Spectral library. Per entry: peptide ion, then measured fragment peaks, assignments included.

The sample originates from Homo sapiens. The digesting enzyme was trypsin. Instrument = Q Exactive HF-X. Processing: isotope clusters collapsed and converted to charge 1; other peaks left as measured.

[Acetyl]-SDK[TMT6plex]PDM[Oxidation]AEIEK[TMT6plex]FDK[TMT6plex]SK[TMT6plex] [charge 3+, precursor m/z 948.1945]
155.126/5
156.123/4
158.130/2
158.136/4
173.150/4
176.160/2
186.153/1
188.160/2
230.171/38 <whole tag>
273.213/3
301.208/1
301.244/4
313.245/2
330.271/2
376.276/5 <y1+>
414.292/2
455.320/2
463.309/3 <y2+>
485.329/2
570.346/2
574.341/3 <a3+>
602.336/11 <b3+>
663.441/1
666.449/1
786.421/4 <a5+>
814.416/11 <b5+>
820.568/22 <y3+>
935.594/3 <y4+>
1082.663/3 <y5+>
1097.533/2 <b8-CH4SO+>
1439.922/8 <y6+>
1568.965/3 <y7+>
1682.051/4 <y8+>
1714.944/1
1810.048/2
1811.086/2 <y9+>
1881.123/6
1938.143/2
1959.016/7 <b13-CH4SO+>
1965.167/10 <y11-CH4SO+>
2177.248/11 <y13-CH4SO+>
2359.359/1
2378.385/15
2421.321/2
2464.328/2
2470.340/2
2534.507/31 <y14-CH4SO+>
2549.412/5
2598.507/6 <y14+>
2604.434/6
2606.438/4
2621.450/33
2623.457/4
2624.457/15
2649.543/1 <y15-CH4SO+>
2669.432/2
2685.449/5
2688.455/3
2692.537/3
2760.567/6
2778.577/100
2824.550/3
2827.551/4
2842.580/17 <parent+>
Confidence in the match: 0.99

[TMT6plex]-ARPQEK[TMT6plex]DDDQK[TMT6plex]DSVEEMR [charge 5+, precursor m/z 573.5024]
102.055/7 <Imm-E>
104.053/5 <Imm-M>
110.072/11
112.087/5 <Imm-R-NH3>
115.087/5
116.071/4
158.093/7 <y1-NH3+>
173.150/3
175.120/27 <y1+>
214.753/4
229.159/4 <b2++>
230.171/28 <whole tag>
289.134/5 <y2-NH3+>
301.208/4 <b1+>
306.160/42 <y2+>
376.277/6
415.289/3
435.203/7 <y3+>
440.283/10 <b2-NH3+>
564.246/6 <y4+>
570.301/3
750.348/15 <y6+>
811.464/3 <b5+>
865.376/5 <y7+>
1127.632/3
1146.137/4
1211.765/3
1222.633/4 <y8+>
1242.656/4
1283.751/27 <b7+>
1326.792/4
1333.671/8 <y9-NH3+>
1350.693/14 <y9+>
1359.688/6
1398.778/37 <b8+>
1441.821/4
1454.928/5
1465.722/7 <y10+>
1496.781/4 <b9-NH3+>
1513.805/45 <b9+>
1580.745/5 <y11+>
1641.868/3 <b10+>
1958.028/17
1999.128/4 <b11+>
2114.151/36 <b12+>
2193.235/6
2201.185/13 <b13+>
2272.259/9 <a14+>
2292.396/38
2300.254/6 <b14+>
2401.285/4
2402.217/8
2407.197/4 <y16+>
2429.296/29 <b15+>
2530.341/4 <a16+>
2536.236/5
2549.240/13
2555.258/8
2558.339/25 <b16+>
2634.327/5
2688.343/10
2691.351/18
2707.368/100
2736.367/5
Confidence in the match: 0.99

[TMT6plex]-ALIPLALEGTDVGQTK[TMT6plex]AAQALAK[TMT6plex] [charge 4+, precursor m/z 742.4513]
101.071/2 <Imm-Q>
102.055/2 <Imm-E>
110.071/9
117.091/3
120.081/9
133.086/94
135.090/8
136.076/4
157.134/2
173.150/2
175.097/4
175.119/4
177.113/19
179.116/2
183.150/2
185.129/2
211.145/2
215.140/2
221.139/2
230.171/30 <whole tag>
243.135/3
248.181/2
256.094/2
270.109/2
282.182/4 <int PLA>
301.208/5 <b1+>
313.244/1
331.219/4
376.277/12 <y1+>
385.136/2
414.292/14 <b2+>
447.314/14 <y2+>
499.382/2 <a3+>
527.377/40 <b3+>
557.315/5
560.398/7 <y3+>
561.357/2
624.430/17 <b4+>
631.436/6 <y4+>
670.398/2
737.514/18 <b5+>
759.495/3 <y5+>
761.386/100
784.443/2
808.552/28 <b6+>
830.532/3 <y6+>
901.570/2 <y7+>
921.637/4 <b7+>
1258.828/3 <y8+>
1352.807/2
1359.877/3 <y9+>
1487.934/2 <y10+>
1544.957/13 <y11+>
1644.025/5 <y12+>
1759.055/3 <y13+>
1860.099/2 <y14+>
1917.123/5 <y15+>
2028.155/2 <y16-H2O+>
2046.164/2 <y16+>
2069.197/3
2071.206/4
2226.324/16
2341.232/2
2441.297/2
Confidence in the match: 0.99

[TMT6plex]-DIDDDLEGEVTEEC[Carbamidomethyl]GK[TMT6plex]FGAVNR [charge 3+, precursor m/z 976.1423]
102.055/3 <Imm-E>
110.071/1
112.087/2 <Imm-R-NH3>
157.109/1 <y1-H2O+>
158.093/2 <y1-NH3+>
169.098/3
173.150/1
175.119/15 <y1+>
187.072/2
201.124/1
229.130/2
230.171/11 <whole tag>
238.119/3
246.157/42
248.181/1
256.130/5
272.136/2 <y2-NH3+>
273.213/2
289.163/1 <y2+>
311.160/3
344.158/1
345.198/9 <b1+>
350.135/1
361.184/1
382.198/2
385.188/1
430.287/2 <a2+>
451.219/1
458.282/2 <b2+>
491.226/1
500.215/1
516.290/2 <y5+>
518.226/5
573.310/7 <b3+>
578.258/1
663.359/2 <y6+>
688.337/6 <b4+>
746.349/4
763.376/3
803.364/13 <b5+>
858.449/1
876.460/16
916.448/5 <b6+>
958.466/2
1045.491/5 <b7+>
1077.638/2 <y8+>
1102.513/3 <b8+>
1231.555/4 <b9+>
1237.670/5 <y9+>
1366.714/4 <y10+>
1495.754/2 <y11+>
1596.804/4 <y12+>
1695.872/3 <y13+>
1881.939/5 <y15+>
2124.065/4 <y17+>
2239.090/3 <y18+>
2354.118/2 <y19+>
2469.151/2 <y20+>
2582.228/1 <y21+>
2752.286/2 <b21+>
2754.279/2
2770.296/10
2908.407/5
2926.417/100 <parent+>
Confidence in the match: 0.99

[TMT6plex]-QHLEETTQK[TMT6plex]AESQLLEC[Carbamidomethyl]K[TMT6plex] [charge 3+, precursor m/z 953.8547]
101.071/1 <Imm-Q>
102.055/3 <Imm-E>
110.072/5 <Imm-H>
136.076/1
138.055/3
155.126/4
158.137/3
168.066/2
173.150/5
175.120/3
175.157/2
176.160/3
186.154/2
188.160/2
214.563/4
214.572/5
223.156/2
230.171/45 <whole tag>
247.197/2
248.182/3
251.151/2
330.235/8 <a1+>
358.230/19 <b1+>
376.277/7 <y1+>
467.294/3 <a2+>
495.289/14 <b2+>
536.308/13 <y2+>
587.301/3
608.373/7 <b3+>
665.352/9 <y3+>
686.370/2
737.416/5 <b4+>
778.436/10 <y4+>
866.461/3 <b5+>
891.520/5 <y5+>
897.011/2
947.533/2
971.532/2
998.061/4
1019.576/3 <y6+>
1042.068/3
1098.614/2
1106.611/5 <y7+>
1163.135/2
1221.164/1
1235.654/3 <y8+>
1243.161/2 <y17-NH3++>
1306.692/5 <y9+>
1344.716/4
1553.875/5 <b9+>
1624.908/4 <b10+>
1753.957/4 <b11+>
1952.036/2
1970.048/7
2054.136/2
2252.190/8 <y15+>
2307.239/2 <b16-NH3+>
2365.278/8 <y16+>
2502.333/9 <y17+>
2630.379/3
2684.416/6
2703.434/42
2841.543/15
2859.559/100 <parent+>
Confidence in the match: 0.99